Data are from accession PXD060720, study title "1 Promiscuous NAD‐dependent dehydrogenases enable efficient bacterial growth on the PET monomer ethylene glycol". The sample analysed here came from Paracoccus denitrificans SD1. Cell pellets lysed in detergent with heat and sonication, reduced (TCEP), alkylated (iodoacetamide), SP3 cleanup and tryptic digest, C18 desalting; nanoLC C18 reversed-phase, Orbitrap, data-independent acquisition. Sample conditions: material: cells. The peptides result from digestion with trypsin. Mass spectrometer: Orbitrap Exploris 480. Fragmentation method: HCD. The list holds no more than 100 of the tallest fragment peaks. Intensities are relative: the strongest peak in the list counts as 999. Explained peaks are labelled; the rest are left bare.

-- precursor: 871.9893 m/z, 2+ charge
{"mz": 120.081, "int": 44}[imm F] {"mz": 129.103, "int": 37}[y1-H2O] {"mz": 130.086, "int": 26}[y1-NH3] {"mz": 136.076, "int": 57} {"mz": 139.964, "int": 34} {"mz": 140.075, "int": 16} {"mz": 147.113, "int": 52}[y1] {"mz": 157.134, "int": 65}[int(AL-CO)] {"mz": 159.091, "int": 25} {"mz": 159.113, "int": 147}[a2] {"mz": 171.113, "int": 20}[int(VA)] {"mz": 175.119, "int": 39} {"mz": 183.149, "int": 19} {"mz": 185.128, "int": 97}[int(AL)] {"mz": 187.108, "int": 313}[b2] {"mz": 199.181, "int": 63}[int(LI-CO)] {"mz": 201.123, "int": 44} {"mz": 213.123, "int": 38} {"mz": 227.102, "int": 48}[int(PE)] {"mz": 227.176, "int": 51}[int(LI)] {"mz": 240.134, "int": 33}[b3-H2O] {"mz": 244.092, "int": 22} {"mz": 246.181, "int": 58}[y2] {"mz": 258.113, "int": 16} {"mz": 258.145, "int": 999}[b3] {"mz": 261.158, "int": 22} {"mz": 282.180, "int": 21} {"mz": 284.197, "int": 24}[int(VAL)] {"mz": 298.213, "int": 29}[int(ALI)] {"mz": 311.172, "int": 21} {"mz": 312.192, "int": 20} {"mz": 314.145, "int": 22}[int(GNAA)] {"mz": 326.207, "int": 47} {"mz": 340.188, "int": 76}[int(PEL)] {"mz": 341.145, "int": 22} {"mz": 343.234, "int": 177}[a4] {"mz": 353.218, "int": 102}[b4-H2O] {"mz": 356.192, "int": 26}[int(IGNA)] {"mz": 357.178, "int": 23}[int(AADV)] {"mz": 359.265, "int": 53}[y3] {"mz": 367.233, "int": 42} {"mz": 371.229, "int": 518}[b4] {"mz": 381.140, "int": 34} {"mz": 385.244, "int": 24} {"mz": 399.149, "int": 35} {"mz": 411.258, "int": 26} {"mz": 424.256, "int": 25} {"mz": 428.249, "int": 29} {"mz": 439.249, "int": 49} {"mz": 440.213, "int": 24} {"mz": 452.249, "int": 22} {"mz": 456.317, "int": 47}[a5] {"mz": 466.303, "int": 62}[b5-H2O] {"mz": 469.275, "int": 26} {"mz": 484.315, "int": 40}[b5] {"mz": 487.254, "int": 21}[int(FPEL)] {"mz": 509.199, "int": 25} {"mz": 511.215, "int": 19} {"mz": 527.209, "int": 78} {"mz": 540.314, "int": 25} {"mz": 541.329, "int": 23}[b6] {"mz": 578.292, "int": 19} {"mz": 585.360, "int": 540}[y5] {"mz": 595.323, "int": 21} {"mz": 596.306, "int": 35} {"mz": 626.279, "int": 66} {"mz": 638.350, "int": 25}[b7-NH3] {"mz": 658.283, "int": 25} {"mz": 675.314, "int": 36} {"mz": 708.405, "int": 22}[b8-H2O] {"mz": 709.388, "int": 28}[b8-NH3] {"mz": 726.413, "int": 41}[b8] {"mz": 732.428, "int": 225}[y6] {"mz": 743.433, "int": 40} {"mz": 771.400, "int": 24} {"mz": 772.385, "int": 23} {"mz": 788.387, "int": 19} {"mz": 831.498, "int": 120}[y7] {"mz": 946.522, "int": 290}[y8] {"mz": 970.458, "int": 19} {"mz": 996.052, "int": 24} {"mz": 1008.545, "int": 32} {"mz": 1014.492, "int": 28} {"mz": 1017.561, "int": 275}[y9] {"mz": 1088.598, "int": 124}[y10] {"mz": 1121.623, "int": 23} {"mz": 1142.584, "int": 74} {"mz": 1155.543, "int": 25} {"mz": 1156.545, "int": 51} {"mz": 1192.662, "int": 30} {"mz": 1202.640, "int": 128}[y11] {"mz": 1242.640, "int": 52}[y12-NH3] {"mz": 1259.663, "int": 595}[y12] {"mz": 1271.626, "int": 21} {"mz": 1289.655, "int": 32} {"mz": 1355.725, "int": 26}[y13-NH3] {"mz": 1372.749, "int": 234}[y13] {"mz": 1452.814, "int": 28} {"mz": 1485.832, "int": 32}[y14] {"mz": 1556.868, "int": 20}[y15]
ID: SVALIGNAADVFPELVK (confidence 99%)
Modifications: none; Molecular formula: C80H131N19O24; Calculated monoisotopic mass: 1741.9614 Da; Explained intensity: 79%; Bond coverage: 14 of 16; Stretches of unproven order: S1-V2, P13-E14